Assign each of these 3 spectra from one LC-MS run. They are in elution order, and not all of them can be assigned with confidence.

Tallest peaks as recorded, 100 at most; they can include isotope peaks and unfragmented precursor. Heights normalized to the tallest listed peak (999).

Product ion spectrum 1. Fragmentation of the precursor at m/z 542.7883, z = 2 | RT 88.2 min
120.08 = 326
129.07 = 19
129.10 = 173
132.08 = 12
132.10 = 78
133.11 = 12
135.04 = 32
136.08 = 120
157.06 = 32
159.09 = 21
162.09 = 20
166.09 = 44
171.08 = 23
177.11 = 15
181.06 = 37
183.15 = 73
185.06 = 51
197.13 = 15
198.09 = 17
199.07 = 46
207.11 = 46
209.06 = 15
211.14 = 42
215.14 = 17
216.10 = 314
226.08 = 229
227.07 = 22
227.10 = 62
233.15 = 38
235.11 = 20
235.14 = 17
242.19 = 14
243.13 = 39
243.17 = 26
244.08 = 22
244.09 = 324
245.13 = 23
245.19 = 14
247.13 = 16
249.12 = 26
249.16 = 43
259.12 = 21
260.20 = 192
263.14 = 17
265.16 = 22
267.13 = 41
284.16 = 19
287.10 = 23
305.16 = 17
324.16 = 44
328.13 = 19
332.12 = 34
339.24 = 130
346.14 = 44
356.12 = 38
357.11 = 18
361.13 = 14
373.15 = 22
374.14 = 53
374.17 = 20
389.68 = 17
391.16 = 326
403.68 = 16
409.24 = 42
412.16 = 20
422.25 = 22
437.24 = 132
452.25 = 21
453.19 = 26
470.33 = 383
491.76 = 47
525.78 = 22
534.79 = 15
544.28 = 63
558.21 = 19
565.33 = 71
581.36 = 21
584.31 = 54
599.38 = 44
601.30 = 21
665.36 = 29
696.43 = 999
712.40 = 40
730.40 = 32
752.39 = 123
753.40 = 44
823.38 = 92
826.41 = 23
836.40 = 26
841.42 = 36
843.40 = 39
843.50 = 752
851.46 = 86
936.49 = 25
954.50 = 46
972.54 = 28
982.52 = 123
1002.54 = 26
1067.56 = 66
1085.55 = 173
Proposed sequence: unassigned

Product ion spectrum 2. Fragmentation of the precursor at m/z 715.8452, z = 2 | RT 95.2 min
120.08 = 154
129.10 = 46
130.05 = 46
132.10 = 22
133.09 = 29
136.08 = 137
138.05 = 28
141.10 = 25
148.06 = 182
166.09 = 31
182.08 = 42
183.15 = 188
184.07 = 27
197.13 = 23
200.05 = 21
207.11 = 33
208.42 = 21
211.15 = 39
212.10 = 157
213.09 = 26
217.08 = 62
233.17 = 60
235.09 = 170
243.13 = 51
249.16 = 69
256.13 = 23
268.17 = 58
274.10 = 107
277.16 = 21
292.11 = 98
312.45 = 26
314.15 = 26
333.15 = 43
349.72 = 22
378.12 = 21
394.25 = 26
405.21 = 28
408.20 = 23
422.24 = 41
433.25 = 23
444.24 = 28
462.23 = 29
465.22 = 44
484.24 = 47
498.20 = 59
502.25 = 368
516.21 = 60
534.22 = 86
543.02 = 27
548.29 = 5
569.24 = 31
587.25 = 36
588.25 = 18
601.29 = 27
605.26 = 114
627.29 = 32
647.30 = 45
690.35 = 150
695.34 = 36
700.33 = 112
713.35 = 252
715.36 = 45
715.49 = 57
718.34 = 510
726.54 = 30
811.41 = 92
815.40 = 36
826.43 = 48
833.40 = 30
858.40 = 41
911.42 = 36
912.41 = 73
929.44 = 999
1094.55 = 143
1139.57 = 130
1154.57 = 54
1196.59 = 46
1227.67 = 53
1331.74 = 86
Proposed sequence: none found

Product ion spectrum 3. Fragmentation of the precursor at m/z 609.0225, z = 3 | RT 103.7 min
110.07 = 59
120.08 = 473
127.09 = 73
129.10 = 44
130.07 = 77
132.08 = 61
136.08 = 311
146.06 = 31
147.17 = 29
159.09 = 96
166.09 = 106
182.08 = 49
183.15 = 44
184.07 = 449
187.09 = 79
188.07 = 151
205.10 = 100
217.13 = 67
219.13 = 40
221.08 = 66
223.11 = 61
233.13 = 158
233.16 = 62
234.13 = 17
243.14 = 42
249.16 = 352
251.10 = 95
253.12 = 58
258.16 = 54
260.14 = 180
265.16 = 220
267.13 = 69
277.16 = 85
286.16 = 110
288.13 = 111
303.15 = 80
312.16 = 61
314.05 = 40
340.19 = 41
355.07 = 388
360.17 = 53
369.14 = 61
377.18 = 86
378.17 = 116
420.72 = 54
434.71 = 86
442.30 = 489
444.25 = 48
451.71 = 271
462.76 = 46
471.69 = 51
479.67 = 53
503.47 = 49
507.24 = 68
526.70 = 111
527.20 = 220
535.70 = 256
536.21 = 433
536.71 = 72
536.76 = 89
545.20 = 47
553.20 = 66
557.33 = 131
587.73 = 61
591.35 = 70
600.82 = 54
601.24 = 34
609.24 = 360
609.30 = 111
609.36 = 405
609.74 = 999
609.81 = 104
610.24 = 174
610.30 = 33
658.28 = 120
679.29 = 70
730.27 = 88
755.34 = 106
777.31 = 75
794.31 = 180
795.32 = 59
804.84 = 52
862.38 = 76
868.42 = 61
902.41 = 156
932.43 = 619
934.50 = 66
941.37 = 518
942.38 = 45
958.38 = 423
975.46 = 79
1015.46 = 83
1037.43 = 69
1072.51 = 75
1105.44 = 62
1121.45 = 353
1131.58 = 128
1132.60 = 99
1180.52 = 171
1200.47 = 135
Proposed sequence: no reliable match

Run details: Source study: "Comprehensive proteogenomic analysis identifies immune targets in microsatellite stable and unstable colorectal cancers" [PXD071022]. Taxonomy: Homo sapiens. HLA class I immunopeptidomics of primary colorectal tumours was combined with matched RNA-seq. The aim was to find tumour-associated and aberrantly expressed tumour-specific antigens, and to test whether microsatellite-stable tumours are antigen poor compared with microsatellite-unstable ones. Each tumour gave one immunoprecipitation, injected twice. Sample details: material: primary tumor tissue (large intestine); clinical group: colorectal adenocarcinoma; extract: HLA class I peptides (W6/32 immunoprecipitation). The peptides were not produced by a protease digestion step. The data come from Orbitrap Ascend.